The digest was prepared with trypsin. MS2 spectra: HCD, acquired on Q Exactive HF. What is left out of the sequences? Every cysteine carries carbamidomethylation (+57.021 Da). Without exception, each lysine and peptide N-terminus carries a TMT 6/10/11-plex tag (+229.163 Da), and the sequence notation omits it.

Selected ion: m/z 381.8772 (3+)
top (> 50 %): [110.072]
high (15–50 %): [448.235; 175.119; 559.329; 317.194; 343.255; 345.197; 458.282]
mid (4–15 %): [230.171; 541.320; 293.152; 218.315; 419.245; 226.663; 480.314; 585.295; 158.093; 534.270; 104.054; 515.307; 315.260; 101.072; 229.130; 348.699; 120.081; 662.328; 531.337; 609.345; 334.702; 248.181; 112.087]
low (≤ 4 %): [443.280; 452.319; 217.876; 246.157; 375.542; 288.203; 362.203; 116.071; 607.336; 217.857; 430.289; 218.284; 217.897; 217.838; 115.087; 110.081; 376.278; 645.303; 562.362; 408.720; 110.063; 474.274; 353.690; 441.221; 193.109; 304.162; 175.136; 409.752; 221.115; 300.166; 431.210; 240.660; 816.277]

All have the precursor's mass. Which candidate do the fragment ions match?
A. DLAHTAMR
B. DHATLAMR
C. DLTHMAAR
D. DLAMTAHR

Option C. b and y ions with a match: 3 for A, 2 for B, 10 for C and 3 for D.

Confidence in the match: 0.99
Ion assignments: 110.07 imm H, 448.24 y4+, 175.12 y1+, 559.33 b3+, 317.19 y3+, 345.20 b1+, 458.28 b2+, 230.17 cleaved tag, 541.32 b3-H2O+, 293.15 y5++, 585.30 y5+, 158.09 y1-NH3+, 104.05 imm M, 229.13 y2-NH3+, 348.70 b4++, 531.34 a3+, 112.09 imm R-NH3, 246.16 y2+, 430.29 a2+, 300.17 y3-NH3+, 431.21 y4-NH3+